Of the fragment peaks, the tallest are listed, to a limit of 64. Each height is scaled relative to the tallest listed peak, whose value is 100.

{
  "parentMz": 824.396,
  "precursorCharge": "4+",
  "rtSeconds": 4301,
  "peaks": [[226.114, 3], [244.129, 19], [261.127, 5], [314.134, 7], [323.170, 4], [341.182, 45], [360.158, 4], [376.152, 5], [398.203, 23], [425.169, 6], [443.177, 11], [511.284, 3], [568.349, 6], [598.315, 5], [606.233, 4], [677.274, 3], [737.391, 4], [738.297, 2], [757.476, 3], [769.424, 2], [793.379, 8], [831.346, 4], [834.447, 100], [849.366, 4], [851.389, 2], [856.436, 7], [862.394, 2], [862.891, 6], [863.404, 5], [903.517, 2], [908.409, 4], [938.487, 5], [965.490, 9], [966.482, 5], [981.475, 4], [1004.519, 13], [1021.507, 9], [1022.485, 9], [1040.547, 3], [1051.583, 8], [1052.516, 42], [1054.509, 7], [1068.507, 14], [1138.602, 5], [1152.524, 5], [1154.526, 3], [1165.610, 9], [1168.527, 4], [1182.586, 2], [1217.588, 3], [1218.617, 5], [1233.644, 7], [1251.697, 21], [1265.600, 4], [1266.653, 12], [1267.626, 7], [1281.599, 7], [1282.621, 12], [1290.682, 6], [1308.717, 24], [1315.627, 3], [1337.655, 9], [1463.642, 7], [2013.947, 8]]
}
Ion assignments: 737.391 (y6); 834.447 (y7); 965.490 (y8); 1052.516 (y9); 1165.610 (y10); 1266.653 (y11); 2013.947 (y18); 1217.588 (y22²⁺); 261.127 (b2); 376.152 (b3); 1168.527 (b10); 1281.599 (b11); 862.394 (b15²⁺); 1337.655 (y24-NH3²⁺); 244.129 (internal AAT); 314.134 (internal PDT); 443.177 (internal PDTE); 677.274 (internal PDTEYA)
Leading candidate: LM(ox)DIDQEHLGIPDTEYAATISMPSAEFKR
ID confidence: 0.90
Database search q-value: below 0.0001; Measured neutral mass: 3293.555 Da; Order not fixed by the main ion series: L1-M2, I4-E7, H8-G10, P12-E15, Y16-A18, S24-R29

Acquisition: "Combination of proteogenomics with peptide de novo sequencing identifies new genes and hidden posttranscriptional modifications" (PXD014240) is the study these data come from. Source species: Sordaria macrospora. Sample conditions: strain: R19027 (wild type); genotype: wild type; genome: PRJNA391581; material: mycelium; time: 7 days; medium: BMM liquid medium; method: trypsin digestion, pH 8. The peptides result from digestion with trypsin.